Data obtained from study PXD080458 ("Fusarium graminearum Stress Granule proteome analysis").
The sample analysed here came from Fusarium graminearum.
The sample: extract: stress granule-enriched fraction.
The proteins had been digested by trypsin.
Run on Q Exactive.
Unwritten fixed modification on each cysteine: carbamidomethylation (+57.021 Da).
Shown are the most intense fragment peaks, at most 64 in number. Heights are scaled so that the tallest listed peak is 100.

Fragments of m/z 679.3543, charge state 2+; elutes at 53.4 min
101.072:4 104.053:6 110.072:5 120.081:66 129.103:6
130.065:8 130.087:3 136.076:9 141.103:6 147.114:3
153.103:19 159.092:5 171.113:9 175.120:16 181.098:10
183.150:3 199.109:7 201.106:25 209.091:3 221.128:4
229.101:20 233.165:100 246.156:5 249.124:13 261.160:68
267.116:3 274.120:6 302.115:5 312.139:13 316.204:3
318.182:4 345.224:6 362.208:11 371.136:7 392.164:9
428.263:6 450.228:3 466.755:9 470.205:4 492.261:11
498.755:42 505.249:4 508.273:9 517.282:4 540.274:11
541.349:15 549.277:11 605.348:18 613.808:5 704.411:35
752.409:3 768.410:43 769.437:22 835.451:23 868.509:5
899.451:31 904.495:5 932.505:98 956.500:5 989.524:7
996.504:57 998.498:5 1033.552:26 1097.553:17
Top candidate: LFTPMYLM[Oxidation]VAR (confidence 0.99)
Modified residues: oxidation on M8
Elemental formula: C63H100N14O15S2
Calculated monoisotopic mass: 1356.6934 Da
Precursor mass error: +0.5 ppm
Intensity explained: 83%
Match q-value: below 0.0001
Protein: Sterol 24-C-methyltransferase ERG6A (FG02783.1, I1RGC4)
Fragment assignments: 175.12 -> y1, 246.16 -> y2, 345.22 -> y3, 492.26 -> y4, 605.35 -> y5, 768.41 -> y6, 899.45 -> y7, 450.23 -> y7²⁺, 996.50 -> y8, 498.76 -> y8²⁺, 1097.55 -> y9, 549.28 -> y9²⁺, 261.16 -> b2, 362.21 -> b3, 428.26 -> y4-CH4SO, 541.35 -> y5-CH4SO, 704.41 -> y6-CH4SO, 835.45 -> y7-CH4SO, 932.51 -> y8-CH4SO, 466.76 -> y8-CH4SO²⁺, 1033.55 -> y9-CH4SO, 517.28 -> y9-CH4SO²⁺, 540.27 -> y9-H2O²⁺, 613.81 -> y10-H2O²⁺, 233.17 -> a2, 171.11 -> VA internal, 181.10 -> TP-H2O internal, 199.11 -> TP internal, 201.11 -> PM-CO internal, 221.13 -> FT-CO internal, 229.10 -> PM internal, 249.12 -> FT internal, 392.16 -> PMY internal, 505.25 -> PMYL internal, 104.05 -> immonium M, 120.08 -> immonium F, 136.08 -> immonium Y